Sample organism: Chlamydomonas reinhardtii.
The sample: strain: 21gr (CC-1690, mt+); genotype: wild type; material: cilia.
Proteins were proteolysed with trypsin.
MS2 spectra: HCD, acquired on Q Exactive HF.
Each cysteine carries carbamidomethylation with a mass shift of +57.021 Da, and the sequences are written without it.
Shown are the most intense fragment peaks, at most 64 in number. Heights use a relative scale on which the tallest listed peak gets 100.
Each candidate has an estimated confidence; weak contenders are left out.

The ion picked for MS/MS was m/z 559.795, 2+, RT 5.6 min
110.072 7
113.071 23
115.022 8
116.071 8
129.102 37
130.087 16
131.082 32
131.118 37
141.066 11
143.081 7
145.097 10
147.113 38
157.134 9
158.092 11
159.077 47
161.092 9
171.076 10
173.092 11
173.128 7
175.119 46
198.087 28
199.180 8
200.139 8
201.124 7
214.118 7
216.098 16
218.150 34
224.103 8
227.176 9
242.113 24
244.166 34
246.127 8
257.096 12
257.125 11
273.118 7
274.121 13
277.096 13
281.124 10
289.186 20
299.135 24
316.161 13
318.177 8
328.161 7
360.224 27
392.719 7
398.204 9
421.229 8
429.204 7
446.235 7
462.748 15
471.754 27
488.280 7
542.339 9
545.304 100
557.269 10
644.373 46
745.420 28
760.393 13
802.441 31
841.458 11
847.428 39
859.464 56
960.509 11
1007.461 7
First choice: ASTGGTVGQAAAK - secure, 99%
Modified residues: none | Formula: C45H79N15O18 | Theoretical neutral mass: 1117.5728 Da | Share of listed intensity explained: 62% | Bonds covered: 11 of 12 | Protein: Heterokaryon incompatibility domain-containing protein (CHLRE_05g245500v5, A0A2K3DS71) | Taxon: Chlamydomonas reinhardtii | Observed mass: 1117.575 Da
Fragment annotation:
* 147.113 = y1
* 218.150 = y2
* 289.186 = y3
* 360.224 = y4
* 488.280 = y5
* 545.304 = y6
* 644.373 = y7
* 745.420 = y8
* 802.441 = y9
* 859.464 = y10
* 960.509 = y11
* 159.077 = b2
* 129.102 = y1-H2O
* 130.087 = y1-NH3
* 200.139 = y2-H2O
* 201.124 = y2-NH3
* 392.719 = y9-H2O 2+
* 841.458 = y10-H2O
* 421.229 = y10-H2O 2+
* 471.754 = y11-H2O 2+
* 141.066 = b2-H2O
* 242.113 = b3-H2O
* 299.135 = b4-H2O
* 131.082 = a2
* 143.081 = internal-AA
* 198.087 = internal-TGG-H2O
* 214.118 = internal-AAA
* 216.098 = internal-TGG
* 257.125 = internal-GQA
* 328.161 = internal-GQAA
Another precursor seems to contribute: LCSSVQQGNK, charge 2, m/z 560.78; its peaks: b2 274.121, y3 318.177, y4 446.235, y7 760.393, y8 847.428, y9 1007.461